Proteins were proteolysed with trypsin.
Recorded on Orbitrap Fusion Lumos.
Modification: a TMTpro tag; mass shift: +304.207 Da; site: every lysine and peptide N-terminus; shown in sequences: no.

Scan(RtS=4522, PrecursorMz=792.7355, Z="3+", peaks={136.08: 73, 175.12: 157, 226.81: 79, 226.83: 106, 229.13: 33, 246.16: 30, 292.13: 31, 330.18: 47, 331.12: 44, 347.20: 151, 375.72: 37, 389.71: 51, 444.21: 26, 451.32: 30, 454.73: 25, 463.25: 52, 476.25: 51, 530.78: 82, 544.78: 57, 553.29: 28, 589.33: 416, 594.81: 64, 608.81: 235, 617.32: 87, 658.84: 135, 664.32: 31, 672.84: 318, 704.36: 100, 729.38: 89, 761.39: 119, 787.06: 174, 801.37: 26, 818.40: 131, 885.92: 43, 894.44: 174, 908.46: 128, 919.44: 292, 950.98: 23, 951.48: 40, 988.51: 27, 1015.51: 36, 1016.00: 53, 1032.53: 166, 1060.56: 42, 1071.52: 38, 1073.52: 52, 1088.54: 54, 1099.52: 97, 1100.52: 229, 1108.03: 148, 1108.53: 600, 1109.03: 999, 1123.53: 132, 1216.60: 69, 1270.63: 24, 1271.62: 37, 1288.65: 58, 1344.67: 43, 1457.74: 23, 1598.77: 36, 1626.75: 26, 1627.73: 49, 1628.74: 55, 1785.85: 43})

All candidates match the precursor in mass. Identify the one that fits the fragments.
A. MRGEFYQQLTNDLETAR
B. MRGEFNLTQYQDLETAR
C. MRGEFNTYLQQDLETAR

Best fit: A

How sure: 99%
Identified fragments: 175.12 = y1+, 246.16 = y2+, 347.20 = y3+, 476.25 = y4+, 589.33 = y5+, 704.36 = y6+, 818.40 = y7+, 919.44 = y8+, 1032.53 = y9+, 1288.65 = y11+, 1598.77 = y13+, 389.71 = b4++, 463.25 = b5++, 1088.54 = b6+, 544.78 = b6++, 1216.60 = b7+, 608.81 = b7++, 1344.67 = b8+, 672.84 = b8++, 1457.74 = b9+, 729.38 = b9++, 894.44 = b12++, 950.98 = b13++, 1015.51 = b14++, 229.13 = y2-NH3+, 330.18 = y3-NH3+, 801.37 = y7-NH3+, 1270.63 = y11-H2O+, 1271.62 = y11-NH3+, 761.39 = b4-NH3+, 908.46 = b5-NH3+, 454.73 = b5-NH3++, 1071.52 = b6-NH3+, 664.32 = b8-NH3++, 885.92 = b12-NH3++, 1060.56 = a6+, 787.06 = parent-NH3+++, 292.13 = int. YQ, 331.12 = int. TND, 444.21 = int. LTND, 136.08 = imm Y, 951.48 = b13++ iso1, 1016.00 = b14++ iso1